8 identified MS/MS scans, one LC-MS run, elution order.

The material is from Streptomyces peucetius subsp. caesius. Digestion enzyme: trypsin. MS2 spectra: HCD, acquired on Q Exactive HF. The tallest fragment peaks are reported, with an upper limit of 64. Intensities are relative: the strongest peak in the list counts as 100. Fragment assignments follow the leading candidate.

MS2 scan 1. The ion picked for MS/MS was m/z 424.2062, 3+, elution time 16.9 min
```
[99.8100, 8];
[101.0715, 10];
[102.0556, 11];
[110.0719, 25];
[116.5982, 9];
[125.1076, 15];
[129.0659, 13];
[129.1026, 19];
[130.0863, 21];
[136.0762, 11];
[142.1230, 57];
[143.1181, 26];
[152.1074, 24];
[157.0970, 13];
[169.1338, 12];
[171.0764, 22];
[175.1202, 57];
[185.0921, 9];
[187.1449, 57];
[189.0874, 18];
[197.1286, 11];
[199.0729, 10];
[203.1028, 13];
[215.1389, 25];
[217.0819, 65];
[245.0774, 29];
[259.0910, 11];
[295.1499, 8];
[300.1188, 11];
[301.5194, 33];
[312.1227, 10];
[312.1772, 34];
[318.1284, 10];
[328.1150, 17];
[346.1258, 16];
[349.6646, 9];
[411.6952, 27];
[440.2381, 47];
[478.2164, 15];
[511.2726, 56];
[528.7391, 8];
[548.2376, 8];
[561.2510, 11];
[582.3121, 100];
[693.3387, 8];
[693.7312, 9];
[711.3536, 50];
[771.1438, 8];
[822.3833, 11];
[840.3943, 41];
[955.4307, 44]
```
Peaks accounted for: 101.0715 (Q immonium), 102.0556 (E immonium), 110.0719 (H immonium), 175.1202 (y1), 185.0921 (TT-H2O internal), 187.1449 (a2), 189.0874 (TD-CO internal), 197.1286 (b2-H2O), 199.0729 (TD-H2O internal), 203.1028 (TT internal), 215.1389 (b2), 217.0819 (TD internal), 245.0774 (DE internal), 259.0910 (EE internal), 295.1499 (y2-NH3), 300.1188 (TTD-H2O internal), 312.1772 (y2), 318.1284 (TTD internal), 328.1150 (TDE-H2O internal), 346.1258 (TDE internal), 411.6952 (y7-H2O^2), 440.2381 (y3), 478.2164 (y8^2), 511.2726 (y4), 528.7391 (y9^2), 582.3121 (y5), 693.3387 (y6-H2O), 711.3536 (y6), 822.3833 (y7-H2O), 840.3943 (y7), 955.4307 (y8)
Likeliest peptide: LTTDEEAAQHR (confidence 0.99)

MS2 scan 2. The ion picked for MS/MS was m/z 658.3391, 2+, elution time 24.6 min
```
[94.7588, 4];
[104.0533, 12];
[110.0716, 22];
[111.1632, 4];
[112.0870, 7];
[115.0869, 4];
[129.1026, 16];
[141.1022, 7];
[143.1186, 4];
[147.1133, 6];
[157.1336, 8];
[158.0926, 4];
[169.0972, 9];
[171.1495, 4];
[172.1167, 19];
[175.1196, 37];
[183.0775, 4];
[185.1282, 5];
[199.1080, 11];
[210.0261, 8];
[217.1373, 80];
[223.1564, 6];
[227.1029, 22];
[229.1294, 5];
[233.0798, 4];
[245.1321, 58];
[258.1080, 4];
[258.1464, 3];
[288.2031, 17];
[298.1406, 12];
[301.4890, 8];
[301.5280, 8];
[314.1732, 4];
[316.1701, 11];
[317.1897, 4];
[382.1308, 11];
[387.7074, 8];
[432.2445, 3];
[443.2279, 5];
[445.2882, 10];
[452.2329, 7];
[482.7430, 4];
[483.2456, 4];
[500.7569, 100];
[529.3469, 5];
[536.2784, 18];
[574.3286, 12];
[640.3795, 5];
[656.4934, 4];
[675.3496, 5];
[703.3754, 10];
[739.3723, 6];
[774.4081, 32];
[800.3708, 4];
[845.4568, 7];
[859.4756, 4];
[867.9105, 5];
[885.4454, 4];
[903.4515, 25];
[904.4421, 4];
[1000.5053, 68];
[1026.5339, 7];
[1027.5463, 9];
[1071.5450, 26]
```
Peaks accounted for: 104.0533 (M immonium), 112.0870 (R-NH3 immonium), 141.1022 (AP-CO internal), 157.1336 (LA-CO internal), 158.0926 (y1-NH3), 169.0972 (AP internal), 175.1196 (y1), 185.1282 (LA internal), 199.1080 (PE-CO internal), 217.1373 (a2), 227.1029 (PE internal), 229.1294 (y2-NH3), 245.1321 (b2), 258.1464 (EK internal), 298.1406 (APE internal), 316.1701 (b3), 317.1897 (y3), 387.7074 (y7^2), 443.2279 (y8-H2O^2), 445.2882 (y4), 452.2329 (y8^2), 500.7569 (y9^2), 536.2784 (y10^2), 574.3286 (y5), 703.3754 (y6), 774.4081 (y7), 885.4454 (y8-H2O), 903.4515 (y8), 1000.5053 (y9), 1071.5450 (y10)
Likeliest peptide: MLAPEAEEKAAR (confidence 0.99)

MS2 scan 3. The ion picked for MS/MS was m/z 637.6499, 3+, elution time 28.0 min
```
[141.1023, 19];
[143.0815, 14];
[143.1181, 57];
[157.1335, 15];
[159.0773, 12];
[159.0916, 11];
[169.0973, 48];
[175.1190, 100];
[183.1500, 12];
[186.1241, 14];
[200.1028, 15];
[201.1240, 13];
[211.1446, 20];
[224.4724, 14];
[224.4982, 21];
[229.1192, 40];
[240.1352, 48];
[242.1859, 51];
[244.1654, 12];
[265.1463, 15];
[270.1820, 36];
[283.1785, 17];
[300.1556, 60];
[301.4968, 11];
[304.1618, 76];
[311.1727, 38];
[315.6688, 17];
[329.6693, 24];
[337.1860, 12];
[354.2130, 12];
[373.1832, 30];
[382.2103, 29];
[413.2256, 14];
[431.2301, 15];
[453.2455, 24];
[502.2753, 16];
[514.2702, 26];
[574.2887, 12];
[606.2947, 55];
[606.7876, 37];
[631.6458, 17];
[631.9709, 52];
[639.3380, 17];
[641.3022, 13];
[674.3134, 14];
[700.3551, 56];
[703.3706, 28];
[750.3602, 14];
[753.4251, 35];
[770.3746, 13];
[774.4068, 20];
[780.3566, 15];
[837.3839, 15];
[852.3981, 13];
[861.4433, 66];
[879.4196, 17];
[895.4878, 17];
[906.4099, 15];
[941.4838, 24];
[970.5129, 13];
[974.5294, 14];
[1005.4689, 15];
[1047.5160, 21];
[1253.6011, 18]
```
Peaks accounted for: 159.0916 (W immonium), 175.1190 (y1), 265.1463 (b4^2), 329.6693 (b5^2), 373.1832 (b3), 413.2256 (y3), 514.2702 (y4), 606.2947 (b11^2), 631.6458 (precursor-H2O^3), 631.9709 (precursor-NH3^3), 641.3022 (b5-NH3), 700.3551 (y5), 852.3981 (b8-NH3), 1253.6011 (y11)
Likeliest peptide: RTDREPGGLNDWTHTR (confidence 0.90)

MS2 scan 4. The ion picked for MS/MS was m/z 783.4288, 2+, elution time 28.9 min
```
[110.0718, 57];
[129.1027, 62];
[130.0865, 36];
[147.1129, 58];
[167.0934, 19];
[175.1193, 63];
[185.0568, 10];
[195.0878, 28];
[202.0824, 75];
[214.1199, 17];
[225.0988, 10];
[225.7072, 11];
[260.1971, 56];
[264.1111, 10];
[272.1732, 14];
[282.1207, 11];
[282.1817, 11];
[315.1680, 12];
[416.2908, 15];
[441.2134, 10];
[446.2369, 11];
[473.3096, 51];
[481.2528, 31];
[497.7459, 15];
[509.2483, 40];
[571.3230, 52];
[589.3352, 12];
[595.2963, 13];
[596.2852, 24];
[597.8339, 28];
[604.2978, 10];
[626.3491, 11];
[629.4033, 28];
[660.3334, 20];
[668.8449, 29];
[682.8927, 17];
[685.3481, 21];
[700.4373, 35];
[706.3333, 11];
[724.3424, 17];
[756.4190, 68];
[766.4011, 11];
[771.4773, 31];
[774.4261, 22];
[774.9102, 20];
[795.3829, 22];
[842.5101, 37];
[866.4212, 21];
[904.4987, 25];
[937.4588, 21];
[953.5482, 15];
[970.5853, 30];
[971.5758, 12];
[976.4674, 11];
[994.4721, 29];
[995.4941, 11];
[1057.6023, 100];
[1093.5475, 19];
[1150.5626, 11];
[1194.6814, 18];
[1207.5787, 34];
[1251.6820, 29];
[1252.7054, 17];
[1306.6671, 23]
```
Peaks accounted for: 110.0718 (H immonium), 129.1027 (y1-H2O), 130.0865 (y1-NH3), 147.1129 (y1), 167.0934 (GH-CO internal), 185.0568 (b2-NH3), 195.0878 (GH internal), 202.0824 (b2), 214.1199 (AAA internal), 225.0988 (HS internal), 260.1971 (y2), 264.1111 (GHS-H2O internal), 282.1207 (GHS internal), 315.1680 (b3), 416.2908 (y4), 473.3096 (y5), 481.2528 (a5), 497.7459 (b11^2), 509.2483 (b5), 595.2963 (b14-H2O^2), 596.2852 (b6), 597.8339 (y13^2), 604.2978 (b14^2), 626.3491 (y14^2), 629.4033 (y7), 682.8927 (y15^2), 700.4373 (y8), 706.3333 (b7-H2O), 724.3424 (b7), 771.4773 (y9), 774.4261 (precursor-H2O^2), 774.9102 (precursor-NH3^2), 795.3829 (b8), 842.5101 (y10), 866.4212 (b9), 937.4588 (b10), 953.5482 (y11-NH3), 970.5853 (y11), 976.4674 (b11-H2O), 994.4721 (b11), 1057.6023 (y12), 1093.5475 (b12), 1150.5626 (b13), 1194.6814 (y13), 1207.5787 (b14), 1251.6820 (y14), 1306.6671 (b15)
Likeliest peptide: SNIGHSQAAAGVGGVIK (confidence 0.90) or SNLGHSQAAAGVGGVIK (confidence 0.05)
The sequence fits with Ile and with Leu.

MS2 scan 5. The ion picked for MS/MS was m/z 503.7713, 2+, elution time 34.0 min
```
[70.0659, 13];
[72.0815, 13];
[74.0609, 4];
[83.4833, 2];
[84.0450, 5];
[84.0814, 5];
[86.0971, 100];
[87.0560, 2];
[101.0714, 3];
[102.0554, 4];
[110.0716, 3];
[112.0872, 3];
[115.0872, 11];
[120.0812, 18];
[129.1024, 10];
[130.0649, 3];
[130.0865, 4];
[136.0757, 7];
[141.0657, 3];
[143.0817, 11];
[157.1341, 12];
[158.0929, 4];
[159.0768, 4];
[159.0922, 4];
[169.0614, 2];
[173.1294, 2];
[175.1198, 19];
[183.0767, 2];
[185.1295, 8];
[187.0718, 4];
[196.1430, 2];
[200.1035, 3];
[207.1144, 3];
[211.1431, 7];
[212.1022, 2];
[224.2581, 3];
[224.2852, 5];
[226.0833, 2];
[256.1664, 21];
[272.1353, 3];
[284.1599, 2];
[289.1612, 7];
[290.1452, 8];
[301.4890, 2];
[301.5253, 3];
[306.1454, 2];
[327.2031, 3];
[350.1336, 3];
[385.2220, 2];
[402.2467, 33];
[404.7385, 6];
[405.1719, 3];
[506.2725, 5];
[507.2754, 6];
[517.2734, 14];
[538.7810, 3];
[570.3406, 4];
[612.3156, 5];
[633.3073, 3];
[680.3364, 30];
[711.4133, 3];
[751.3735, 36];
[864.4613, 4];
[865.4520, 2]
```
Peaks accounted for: 86.0971 (L/I immonium), 112.0872 (R-NH3 immonium), 115.0872 (a2), 136.0757 (Y immonium), 143.0817 (b2), 157.1341 (AI-CO internal), 158.0929 (y1-NH3), 175.1198 (y1), 185.1295 (AI internal), 256.1664 (b3), 272.1353 (y3-NH3), 289.1612 (y3), 327.2031 (b4), 350.1336 (AYD internal), 385.2220 (y4-NH3), 402.2467 (y4), 517.2734 (y5), 680.3364 (y6), 751.3735 (y7), 864.4613 (y8)
Likeliest peptide: AAIAYDIGGR (confidence 0.99)

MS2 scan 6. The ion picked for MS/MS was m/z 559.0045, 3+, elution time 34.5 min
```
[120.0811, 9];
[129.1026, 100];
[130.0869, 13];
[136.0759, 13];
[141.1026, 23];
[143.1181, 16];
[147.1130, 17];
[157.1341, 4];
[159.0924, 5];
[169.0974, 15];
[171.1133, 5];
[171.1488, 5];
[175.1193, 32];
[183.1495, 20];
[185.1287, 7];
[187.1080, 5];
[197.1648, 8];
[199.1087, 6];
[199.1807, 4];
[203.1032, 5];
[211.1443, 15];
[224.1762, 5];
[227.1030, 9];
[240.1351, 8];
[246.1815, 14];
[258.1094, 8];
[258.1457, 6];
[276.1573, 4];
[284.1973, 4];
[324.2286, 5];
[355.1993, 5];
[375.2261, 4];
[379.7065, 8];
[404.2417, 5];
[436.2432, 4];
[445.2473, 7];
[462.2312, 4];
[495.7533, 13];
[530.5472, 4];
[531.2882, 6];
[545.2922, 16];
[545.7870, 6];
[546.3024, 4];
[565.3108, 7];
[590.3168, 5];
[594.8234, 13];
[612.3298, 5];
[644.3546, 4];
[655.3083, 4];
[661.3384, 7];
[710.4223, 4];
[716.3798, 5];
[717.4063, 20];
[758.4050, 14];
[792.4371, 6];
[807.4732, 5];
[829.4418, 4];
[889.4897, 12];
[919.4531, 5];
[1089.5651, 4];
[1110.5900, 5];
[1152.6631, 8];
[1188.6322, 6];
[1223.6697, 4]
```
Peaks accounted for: 129.1026 (y1-H2O), 130.0869 (y1-NH3), 147.1130 (y1), 224.1762 (b2-H2O), 246.1815 (y2), 612.3298 (y10^2), 717.4063 (y12^2), 792.4371 (b7-NH3), 1110.5900 (y9), 1223.6697 (y10)
Likeliest peptide: KLPLIDEERHVVVK (confidence 0.90)

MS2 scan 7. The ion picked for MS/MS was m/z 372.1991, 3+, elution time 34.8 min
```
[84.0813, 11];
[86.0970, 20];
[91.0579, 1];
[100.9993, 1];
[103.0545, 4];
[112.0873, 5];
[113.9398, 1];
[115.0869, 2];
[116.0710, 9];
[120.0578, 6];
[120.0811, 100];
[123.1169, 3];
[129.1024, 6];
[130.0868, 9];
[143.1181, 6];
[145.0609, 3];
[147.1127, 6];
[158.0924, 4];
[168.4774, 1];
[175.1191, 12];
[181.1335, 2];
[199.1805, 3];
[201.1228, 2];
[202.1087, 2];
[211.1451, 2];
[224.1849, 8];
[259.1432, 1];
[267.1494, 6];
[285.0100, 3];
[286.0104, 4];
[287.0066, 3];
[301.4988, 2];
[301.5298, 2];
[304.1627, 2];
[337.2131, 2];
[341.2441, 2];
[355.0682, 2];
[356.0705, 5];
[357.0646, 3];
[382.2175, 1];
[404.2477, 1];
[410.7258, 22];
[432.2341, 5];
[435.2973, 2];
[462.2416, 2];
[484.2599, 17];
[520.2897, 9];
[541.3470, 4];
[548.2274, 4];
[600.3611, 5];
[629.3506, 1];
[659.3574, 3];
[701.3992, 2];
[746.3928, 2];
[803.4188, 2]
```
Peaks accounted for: 112.0873 (R-NH3 immonium), 120.0811 (F immonium), 145.0609 (GS internal), 158.0924 (y1-NH3), 175.1191 (y1), 259.1432 (y2-NH3), 267.1494 (a2), 382.2175 (y6^2), 410.7258 (y7^2), 484.2599 (y8^2), 520.2897 (y4), 659.3574 (y5-NH3), 746.3928 (y6-NH3), 803.4188 (y7-NH3)
Likeliest peptide: FFGSRPFTR (confidence 0.99)

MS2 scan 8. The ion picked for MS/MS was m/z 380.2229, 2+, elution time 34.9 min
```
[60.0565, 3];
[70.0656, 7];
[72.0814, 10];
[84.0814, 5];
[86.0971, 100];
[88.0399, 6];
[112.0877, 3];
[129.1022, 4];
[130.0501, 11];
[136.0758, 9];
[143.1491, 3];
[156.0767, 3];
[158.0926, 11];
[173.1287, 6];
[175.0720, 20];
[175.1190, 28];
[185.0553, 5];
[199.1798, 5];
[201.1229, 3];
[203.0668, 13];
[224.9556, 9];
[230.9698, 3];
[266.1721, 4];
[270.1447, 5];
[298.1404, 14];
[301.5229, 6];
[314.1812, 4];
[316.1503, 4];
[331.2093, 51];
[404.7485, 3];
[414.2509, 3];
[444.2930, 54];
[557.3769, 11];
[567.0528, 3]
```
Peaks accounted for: 72.0814 (V immonium), 86.0971 (L/I immonium), 88.0399 (a1), 112.0877 (R-NH3 immonium), 158.0926 (y1-NH3), 173.1287 (SL-CO internal), 175.0720 (a2), 175.1190 (y1), 185.0553 (b2-H2O), 201.1229 (SL internal), 203.0668 (b2), 298.1404 (b3-H2O), 314.1812 (y3-NH3), 316.1503 (b3), 331.2093 (y3), 444.2930 (y4), 557.3769 (y5)
Likeliest peptide: DSLLGVR (confidence 0.99)